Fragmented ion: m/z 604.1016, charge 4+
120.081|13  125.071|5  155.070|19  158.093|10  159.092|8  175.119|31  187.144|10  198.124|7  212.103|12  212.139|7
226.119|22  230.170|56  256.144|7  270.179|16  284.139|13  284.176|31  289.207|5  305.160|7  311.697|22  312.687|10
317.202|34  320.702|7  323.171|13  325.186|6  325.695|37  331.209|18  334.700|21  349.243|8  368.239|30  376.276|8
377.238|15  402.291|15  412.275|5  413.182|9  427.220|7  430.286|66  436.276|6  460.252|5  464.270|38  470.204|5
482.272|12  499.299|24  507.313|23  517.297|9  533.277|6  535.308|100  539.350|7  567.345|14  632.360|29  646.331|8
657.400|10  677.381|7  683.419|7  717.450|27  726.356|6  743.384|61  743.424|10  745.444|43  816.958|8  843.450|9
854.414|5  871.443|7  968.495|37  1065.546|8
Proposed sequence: (tmt)-SLHTLFGDK(tmt)LC(cam)AIPNLR - 0.99
Modified residues: a TMT 6/10/11-plex tag on the N-terminus, a TMT 6/10/11-plex tag on K9 and carbamidomethylation on C11 | Elemental formula: C103[13C]8H183N27[15N]2O28S | Monoisotopic mass: 2412.3717 Da | Mass error: +2.3 ppm | Explained intensity: 38% | Bonds covered: 11 of 16 | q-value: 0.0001 | Protein's organism: Mus musculus | Order not fixed by the main ion series: G7-D8, K9-L10, A12-I13, P14-L16
Assignments:
120.081|13[immonium F]  125.071|5[?]  155.070|19[?]  158.093|10[y1-NH3+]  159.092|8[?]  175.119|31[y1+]  187.144|10[?]  198.124|7[?]  212.103|12[?]  212.139|7[?]
226.119|22[?]  230.170|56[cleaved tag]  256.144|7[?]  270.179|16[?]  284.139|13[?]  284.176|31[b3++]  289.207|5[a1+]  305.160|7[?]  311.697|22[?]  312.687|10[?]
317.202|34[b1+]  320.702|7[?]  323.171|13[?]  325.186|6[internal IPN]  325.695|37[b4-H2O++]  331.209|18[?]  334.700|21[b4++]  349.243|8[?]  368.239|30[?]  376.276|8[?]
377.238|15[?]  402.291|15[a2+]  412.275|5[b2-H2O+]  413.182|9[?]  427.220|7[?]  430.286|66[b2+]  436.276|6[?]  460.252|5[?]  464.270|38[?]  470.204|5[?]
482.272|12[y4-NH3+]  499.299|24[y4+]  507.313|23[?]  517.297|9[?]  533.277|6[?]  535.308|100[?]  539.350|7[a3+]  567.345|14[b3+]  632.360|29[?]  646.331|8[?]
657.400|10[y9++]  677.381|7[internal FGDK(tmt)]  683.419|7[y6+]  717.450|27[?]  726.356|6[?]  743.384|61[?]  743.424|10[y11++]  745.444|43[?]  816.958|8[y12++]  843.450|9[y7+]
854.414|5[?]  871.443|7[?]  968.495|37[?]  1065.546|8[?]
Likely interfering peptide: (tmt)-FSAPLPPQPWEGVR, charge 3, m/z 604.00; its peaks: y3+ 331.209, y4+ 460.252, b2+ 464.270, b3+ 535.308, b4+ 632.360, y5+ 646.331, y6+ 743.384, b5+ 745.444, y7+ 871.443, y8+ 968.495, y9+ 1065.546

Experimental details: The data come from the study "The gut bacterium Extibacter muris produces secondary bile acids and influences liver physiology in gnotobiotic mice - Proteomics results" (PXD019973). Derived from Mus musculus. Sample conditions: material: liver. The protease used was trypsin. Spectrometer: Q Exactive HF.